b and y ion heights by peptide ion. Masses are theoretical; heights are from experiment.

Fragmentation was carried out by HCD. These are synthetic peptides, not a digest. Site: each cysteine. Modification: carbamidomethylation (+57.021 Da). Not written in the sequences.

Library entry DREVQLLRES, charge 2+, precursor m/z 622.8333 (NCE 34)
106.050 14 y1
235.092 13 y2
272.135 55 b2
314.656 19 b5^2+
371.198 20 b6^2+
391.194 56 y3
401.178 41 b3
500.246 39 b4
504.278 64 y4
505.791 163 b8^2+
565.320 999 y9^2+
570.312 122 b9^2+
617.362 93 y5
628.305 110 b5
741.389 133 b6
745.420 123 y6
844.489 105 y7
854.473 87 b7
973.531 107 y8

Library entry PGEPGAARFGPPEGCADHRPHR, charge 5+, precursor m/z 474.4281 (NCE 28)
155.081 55 b2
175.119 45 y1
234.802 14 y5^3+
284.124 101 b3
351.699 311 y5^2+
368.690 30 b8^2+
369.174 41 y9^3+
438.198 15 b5
442.225 35 b9^2+
444.539 15 y11^3+
444.731 66 y7^2+
470.735 999 b10^2+
476.890 22 y12^3+
509.235 17 b6
519.262 110 b11^2+
524.746 91 y8^2+
553.257 430 y9^2+
617.778 134 y10^2+
620.633 22 y16^3+
632.309 36 b13^2+
660.820 23 b14^2+
663.319 33 y18^3+
666.305 154 y11^2+
702.391 24 y5

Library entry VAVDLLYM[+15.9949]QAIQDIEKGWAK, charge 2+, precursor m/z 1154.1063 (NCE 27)
147.113 116 y1
171.113 130 b2
218.150 487 y2
385.208 354 b4
404.229 242 y3
461.251 871 y4
498.292 611 b5
589.346 734 y5
611.376 712 b6
718.388 631 y6
767.390 90 y13^2+
774.440 446 b7
831.472 649 y7
848.922 462 y14^2+
905.464 343 y15^2+
921.475 360 b8
946.499 621 y8
952.495 195 b17^2+
962.006 684 y16^2+
1019.519 684 y17^2+
1045.535 127 b18^2+
1049.534 334 b9
1069.054 359 y18^2+
1074.558 999 y9
1081.054 210 b19^2+
1104.572 158 y19^2+
1120.571 674 b10
1187.642 802 y10
1233.655 459 b11
1258.679 756 y11
1361.713 153 b12
1386.738 566 y12
1476.740 185 b13
1533.773 646 y13
1589.824 114 b14
1696.836 827 y14
1718.867 80 b15
1809.920 198 y15
1903.983 74 b17